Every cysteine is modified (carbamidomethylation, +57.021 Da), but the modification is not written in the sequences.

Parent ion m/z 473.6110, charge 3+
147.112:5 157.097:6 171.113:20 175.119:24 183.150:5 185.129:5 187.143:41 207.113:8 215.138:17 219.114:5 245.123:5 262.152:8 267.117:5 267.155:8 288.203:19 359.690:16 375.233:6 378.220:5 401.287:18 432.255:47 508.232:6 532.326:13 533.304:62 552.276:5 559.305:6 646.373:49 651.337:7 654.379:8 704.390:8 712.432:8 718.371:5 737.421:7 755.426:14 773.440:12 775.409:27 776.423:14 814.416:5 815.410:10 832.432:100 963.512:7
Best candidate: TLLKDTTLTGLSR (secure)
Monoisotopic mass: 1417.8140 Da; Intensity explained: 41%; Cleavages seen: 8 of 12; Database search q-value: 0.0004; Protein match: Trifunctional enzyme subunit alpha, mitochondrial (Hadha, G3GXQ3); Protein's organism: Cricetulus griseus; Precursor neutral mass: 1417.811 Da
Marked peaks: 175.119: y1 | 187.143: a2 | 215.138: b2 | 245.123: y2-17 | 262.152: y2 | 267.155: y5^2 | 375.233: y3 | 378.220: b7-18^2 | 432.255: y4 | 533.304: y5 | 654.379: b6-18 | 755.426: b7-18 | 773.440: b7 | 963.512: y9
Another precursor seems to contribute: LGENMILR (2+, m/z 473.26): 171.113: b2 | 288.203: y2 | 401.287: y3 | 532.326: y4 | 646.373: y5 | 775.409: y6 | 832.432: y7

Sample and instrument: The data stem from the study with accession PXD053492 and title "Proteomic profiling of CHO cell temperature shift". The sample derives from Cricetulus griseus. Peptides were produced with trypsin as the protease. The measurements used Orbitrap Eclipse as the mass spectrometer and HCD for fragmentation.